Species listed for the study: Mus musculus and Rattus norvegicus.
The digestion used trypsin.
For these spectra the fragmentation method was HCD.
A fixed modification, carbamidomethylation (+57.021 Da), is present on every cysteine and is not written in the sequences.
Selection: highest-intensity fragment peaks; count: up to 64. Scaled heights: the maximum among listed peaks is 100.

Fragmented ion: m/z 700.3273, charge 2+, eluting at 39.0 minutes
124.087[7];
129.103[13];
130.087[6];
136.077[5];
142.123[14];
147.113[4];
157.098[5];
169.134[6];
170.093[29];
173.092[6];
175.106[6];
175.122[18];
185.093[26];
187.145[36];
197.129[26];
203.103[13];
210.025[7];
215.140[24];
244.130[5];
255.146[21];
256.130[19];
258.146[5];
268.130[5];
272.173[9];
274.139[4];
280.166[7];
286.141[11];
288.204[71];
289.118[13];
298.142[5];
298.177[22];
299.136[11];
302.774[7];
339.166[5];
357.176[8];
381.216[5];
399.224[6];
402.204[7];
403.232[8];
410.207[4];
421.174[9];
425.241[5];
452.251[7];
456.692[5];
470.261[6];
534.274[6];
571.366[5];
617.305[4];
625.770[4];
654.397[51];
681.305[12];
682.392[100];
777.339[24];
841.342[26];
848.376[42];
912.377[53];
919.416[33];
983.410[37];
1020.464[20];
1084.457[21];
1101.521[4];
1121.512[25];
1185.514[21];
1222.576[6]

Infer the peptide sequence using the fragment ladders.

The 2+ precursor ion, m/z 700.3273, has neutral mass 1398.640 Da.

Reading from the C-terminal end, the y series starts at water plus a proton (19.018):
y1 175.122: +156.104 = R
y2 288.204: +113.082 = L/I
y3 403.232: +115.028 = D
y4 534.274: +131.042 = M
y5 681.305: +147.031 = M(+15.99)
y6 841.342: +160.037 = C(+57.02)
y7 912.377: +71.035 = A
y8 983.410: +71.033 = A
y9 1084.457: +101.047 = T
y10 1185.514: +101.057 = T
Gap between the last y ion and the whole peptide (MH+): 214.13 = possibly L/I + T

So far the sequence reads {214.13}TTAACM(+15.99)MDLR, with masses in place of the unread parts. I and L are not distinguished.

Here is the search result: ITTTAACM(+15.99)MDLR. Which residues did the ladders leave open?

214.13 Da is IT, whose residues add up to 214.132.
Total: 1398.631 Da calculated, 1398.640 Da from the precursor.

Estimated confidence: 95%
Matched peaks:
mz,ion
175.12,y1 +R
288.20,y2 +L
403.23,y3 +D
534.27,y4 +M
681.31,y5 +M(+15.99)
841.34,y6 +C
421.17,y6++
912.38,y7 +A
456.69,y7++
983.41,y8 +A
1084.46,y9 +T
1185.51,y10 +T
215.14,b2 +IT
777.34,y6-CH4SO
919.42,y8-CH4SO
1020.46,y9-CH4SO
1121.51,y10-CH4SO
197.13,b2-H2O
298.18,b3-H2O
399.22,b4-H2O
470.26,b5-H2O
848.38,b8-H2O
187.15,a2
173.09,int. TA
185.09,int. TT-H2O
203.10,int. TT
244.13,int. TAA
256.13,int. TTA-H2O
274.14,int. TTA